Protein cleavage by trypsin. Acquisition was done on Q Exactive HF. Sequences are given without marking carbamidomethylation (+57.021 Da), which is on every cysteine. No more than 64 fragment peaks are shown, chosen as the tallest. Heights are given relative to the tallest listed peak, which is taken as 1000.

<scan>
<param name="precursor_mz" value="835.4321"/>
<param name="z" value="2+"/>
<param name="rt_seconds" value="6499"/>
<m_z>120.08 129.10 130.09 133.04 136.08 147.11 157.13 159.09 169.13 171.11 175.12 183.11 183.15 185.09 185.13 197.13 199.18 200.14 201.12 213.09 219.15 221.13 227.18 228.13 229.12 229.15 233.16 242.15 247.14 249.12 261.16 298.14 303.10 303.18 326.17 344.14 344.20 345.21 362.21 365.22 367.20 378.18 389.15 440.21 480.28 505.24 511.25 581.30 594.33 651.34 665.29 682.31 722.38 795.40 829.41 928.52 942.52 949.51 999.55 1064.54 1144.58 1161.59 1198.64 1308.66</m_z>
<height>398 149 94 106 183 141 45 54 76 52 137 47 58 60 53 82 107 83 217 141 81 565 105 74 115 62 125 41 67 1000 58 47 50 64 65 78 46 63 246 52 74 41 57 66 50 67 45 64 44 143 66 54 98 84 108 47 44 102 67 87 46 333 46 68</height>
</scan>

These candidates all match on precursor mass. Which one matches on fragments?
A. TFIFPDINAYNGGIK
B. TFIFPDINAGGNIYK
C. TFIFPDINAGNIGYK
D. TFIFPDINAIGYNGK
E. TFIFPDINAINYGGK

Answer: C

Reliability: 0.99
Matched peaks: 147.11 (y1), 367.20 (y3), 480.28 (y4), 594.33 (y5), 651.34 (y6), 722.38 (y7), 949.51 (y9), 1064.54 (y10), 1161.59 (y11), 581.30 (y11 2+), 1308.66 (y12), 249.12 (b2), 362.21 (b3), 129.10 (y1-H2O), 130.09 (y1-NH3), 344.20 (b3-H2O), 221.13 (a2), 171.11 (int(IG)), 185.09 (int(PD-CO)), 200.14 (int(IN-CO)), 201.12 (int(DI-CO)), 213.09 (int(PD)), 228.13 (int(IN)), 229.12 (int(DI)), 233.16 (int(FI-CO)), 261.16 (int(FI)), 326.17 (int(PDI)), 440.21 (int(PDIN)), 511.25 (int(PDINA)), 120.08 (immonium F), 136.08 (immonium Y)